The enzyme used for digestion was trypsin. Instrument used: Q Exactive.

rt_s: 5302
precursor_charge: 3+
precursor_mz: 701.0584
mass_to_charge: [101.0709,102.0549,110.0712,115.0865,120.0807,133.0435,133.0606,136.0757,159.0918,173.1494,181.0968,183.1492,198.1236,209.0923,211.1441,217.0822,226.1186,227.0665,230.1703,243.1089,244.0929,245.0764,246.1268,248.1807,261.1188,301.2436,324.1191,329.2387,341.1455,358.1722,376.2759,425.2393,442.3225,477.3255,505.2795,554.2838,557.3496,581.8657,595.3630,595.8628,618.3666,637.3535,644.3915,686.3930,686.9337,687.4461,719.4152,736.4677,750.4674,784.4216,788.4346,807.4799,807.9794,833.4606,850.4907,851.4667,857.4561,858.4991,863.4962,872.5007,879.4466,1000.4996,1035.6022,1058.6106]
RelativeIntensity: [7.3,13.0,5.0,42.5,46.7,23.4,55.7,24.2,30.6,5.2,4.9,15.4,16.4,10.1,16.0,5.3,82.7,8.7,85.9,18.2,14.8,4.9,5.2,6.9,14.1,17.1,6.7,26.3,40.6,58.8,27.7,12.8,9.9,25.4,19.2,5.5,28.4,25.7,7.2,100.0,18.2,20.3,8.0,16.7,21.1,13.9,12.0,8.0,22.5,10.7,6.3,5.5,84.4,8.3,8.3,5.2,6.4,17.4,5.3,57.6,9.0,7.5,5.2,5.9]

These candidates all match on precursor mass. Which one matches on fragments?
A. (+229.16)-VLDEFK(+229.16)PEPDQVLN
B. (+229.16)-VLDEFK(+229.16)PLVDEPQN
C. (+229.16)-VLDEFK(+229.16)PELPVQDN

Option B. Matching the b and y ions to the spectrum gives 8 for A, 13 for B and 9 for C.

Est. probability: 0.99
Fragment ions: 595.8628 = b6(2+) | 230.1703 = tag ion | 807.9794 = b10(2+) | 226.1186 = int(PQ) | 358.1722 = y3 | 872.5007 = b11(2+) | 133.0606 = y1 | 120.0807 = imm. F | 341.1455 = y3-NH3 | 557.3496 = b3 | 329.2387 = b1 | 750.4674 = b9(2+) | 243.1089 = y2-H2O | 301.2436 = a1 | 686.3930 = b4 | 198.1236 = int(PQ-CO) | 211.1441 = int(PL) | 183.1492 = int(PL-CO) | 244.0929 = y2-NH3 | 261.1188 = y2 | 102.0549 = imm. E | 425.2393 = int(PLVD) | 442.3225 = b2 | 227.0665 = int(DE-H2O) | 833.4606 = b5 | 644.3915 = b7(2+) | 101.0709 = imm. Q | 554.2838 = int(PLVDE) | 863.4962 = b11-H2O(2+) | 217.0822 = int(DE-CO) | 245.0764 = int(DE)